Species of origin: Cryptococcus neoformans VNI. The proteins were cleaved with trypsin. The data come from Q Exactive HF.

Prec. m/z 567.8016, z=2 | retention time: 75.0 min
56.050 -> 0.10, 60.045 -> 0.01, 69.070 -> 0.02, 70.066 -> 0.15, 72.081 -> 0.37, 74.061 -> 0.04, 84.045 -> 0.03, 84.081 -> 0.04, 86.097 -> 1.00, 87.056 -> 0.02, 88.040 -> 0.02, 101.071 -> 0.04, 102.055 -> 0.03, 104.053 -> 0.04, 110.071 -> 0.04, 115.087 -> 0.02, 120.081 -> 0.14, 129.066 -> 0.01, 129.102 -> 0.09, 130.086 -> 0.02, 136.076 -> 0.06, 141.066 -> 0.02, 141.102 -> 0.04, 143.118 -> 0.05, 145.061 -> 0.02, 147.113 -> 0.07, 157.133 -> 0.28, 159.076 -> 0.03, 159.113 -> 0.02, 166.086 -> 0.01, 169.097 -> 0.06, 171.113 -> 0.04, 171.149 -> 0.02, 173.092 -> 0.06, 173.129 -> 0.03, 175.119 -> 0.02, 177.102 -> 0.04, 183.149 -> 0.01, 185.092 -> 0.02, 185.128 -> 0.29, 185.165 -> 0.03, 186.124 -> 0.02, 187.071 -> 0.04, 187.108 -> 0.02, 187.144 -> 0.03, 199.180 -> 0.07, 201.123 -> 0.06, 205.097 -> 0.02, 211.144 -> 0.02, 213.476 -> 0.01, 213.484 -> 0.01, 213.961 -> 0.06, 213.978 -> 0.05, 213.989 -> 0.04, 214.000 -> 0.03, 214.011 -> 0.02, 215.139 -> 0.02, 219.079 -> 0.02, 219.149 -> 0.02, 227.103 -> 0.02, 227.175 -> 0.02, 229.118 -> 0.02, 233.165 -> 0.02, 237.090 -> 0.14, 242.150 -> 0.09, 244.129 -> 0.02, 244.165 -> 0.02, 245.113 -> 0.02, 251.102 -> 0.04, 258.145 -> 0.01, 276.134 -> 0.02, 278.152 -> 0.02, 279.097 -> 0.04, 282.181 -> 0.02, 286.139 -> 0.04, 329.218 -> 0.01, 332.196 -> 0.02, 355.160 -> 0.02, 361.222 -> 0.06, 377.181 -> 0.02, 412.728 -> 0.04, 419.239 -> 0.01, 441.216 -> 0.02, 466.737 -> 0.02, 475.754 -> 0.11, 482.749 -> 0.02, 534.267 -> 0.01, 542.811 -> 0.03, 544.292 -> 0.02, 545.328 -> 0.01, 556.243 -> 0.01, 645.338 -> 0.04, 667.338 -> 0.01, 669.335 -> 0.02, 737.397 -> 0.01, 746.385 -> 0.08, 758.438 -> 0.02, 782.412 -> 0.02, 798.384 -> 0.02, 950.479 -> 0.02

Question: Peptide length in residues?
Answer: 10 amino acid residues.

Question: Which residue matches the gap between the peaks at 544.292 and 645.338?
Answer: It works out to 101.046, which fits threonine (T) (residue mass 101.048).

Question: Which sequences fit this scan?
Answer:
1) IAGFTTHLM[Oxidation]K | very high

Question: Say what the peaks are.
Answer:
m/z 74.061: T immonium
m/z 84.081: K-NH3 immonium
m/z 86.097: L/I immonium
m/z 101.071: internal AG-CO
m/z 104.053: M immonium
m/z 110.071: H immonium
m/z 120.081: F immonium
m/z 129.066: internal AG
m/z 129.102: y1-H2O
m/z 130.086: y1-NH3
m/z 147.113: y1
m/z 157.133: a2
m/z 177.102: internal GF-CO
m/z 185.128: b2
m/z 205.097: internal GF
m/z 242.150: b3
m/z 276.134: internal AGF
m/z 377.181: internal AGFT
m/z 466.737: y8-H2O++
m/z 544.292: y4
m/z 645.338: y5
m/z 746.385: y6
m/z 950.479: y8

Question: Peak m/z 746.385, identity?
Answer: m/z 746.385 is identified as y6, representing the last 6 residues (TTHLMK), charge 1+.

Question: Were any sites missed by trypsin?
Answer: No.